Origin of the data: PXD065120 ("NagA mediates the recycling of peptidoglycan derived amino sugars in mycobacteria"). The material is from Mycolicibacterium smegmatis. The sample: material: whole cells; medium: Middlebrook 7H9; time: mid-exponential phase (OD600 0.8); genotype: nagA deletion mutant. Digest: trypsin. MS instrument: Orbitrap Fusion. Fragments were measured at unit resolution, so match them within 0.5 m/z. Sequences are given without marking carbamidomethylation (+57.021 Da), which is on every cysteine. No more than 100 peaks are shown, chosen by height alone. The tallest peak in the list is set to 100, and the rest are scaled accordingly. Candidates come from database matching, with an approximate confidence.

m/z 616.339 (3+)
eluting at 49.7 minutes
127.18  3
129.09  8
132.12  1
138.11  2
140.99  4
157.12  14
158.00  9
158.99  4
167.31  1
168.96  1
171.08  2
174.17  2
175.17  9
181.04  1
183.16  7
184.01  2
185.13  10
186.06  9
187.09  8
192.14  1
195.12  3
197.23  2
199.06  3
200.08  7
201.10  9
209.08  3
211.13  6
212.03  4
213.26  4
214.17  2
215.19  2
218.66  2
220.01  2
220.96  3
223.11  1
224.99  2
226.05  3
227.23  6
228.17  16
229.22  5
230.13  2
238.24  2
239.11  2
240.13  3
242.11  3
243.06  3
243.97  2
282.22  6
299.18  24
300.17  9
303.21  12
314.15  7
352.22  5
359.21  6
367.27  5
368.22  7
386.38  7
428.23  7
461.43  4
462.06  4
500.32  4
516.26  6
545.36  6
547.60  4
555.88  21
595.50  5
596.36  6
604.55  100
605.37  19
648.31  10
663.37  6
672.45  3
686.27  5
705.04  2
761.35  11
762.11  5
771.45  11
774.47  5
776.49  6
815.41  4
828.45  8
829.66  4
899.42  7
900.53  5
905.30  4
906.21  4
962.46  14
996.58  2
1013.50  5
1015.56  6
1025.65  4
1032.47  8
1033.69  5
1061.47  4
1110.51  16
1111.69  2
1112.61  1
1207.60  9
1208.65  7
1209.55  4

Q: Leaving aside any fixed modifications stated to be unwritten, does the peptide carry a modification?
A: No, none.

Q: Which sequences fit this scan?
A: INAIEVPPNAGPELEKR (0.99)

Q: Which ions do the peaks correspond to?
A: 157.12 (y1-H2O) | 175.17 (y1) | 211.13 (b2-NH3) | 228.17 (b2) | 299.18 (b3) | 303.21 (y2) | 545.36 (y4) | 555.88 (y10++) | 604.55 (y11++) | 771.45 (y6) | 828.45 (y7) | 899.42 (y8) | 900.53 (y8 13C) | 1013.50 (y9) | 1110.51 (y10) | 1111.69 (y10 13C) | 1207.60 (y11) | 1208.65 (y11 13C)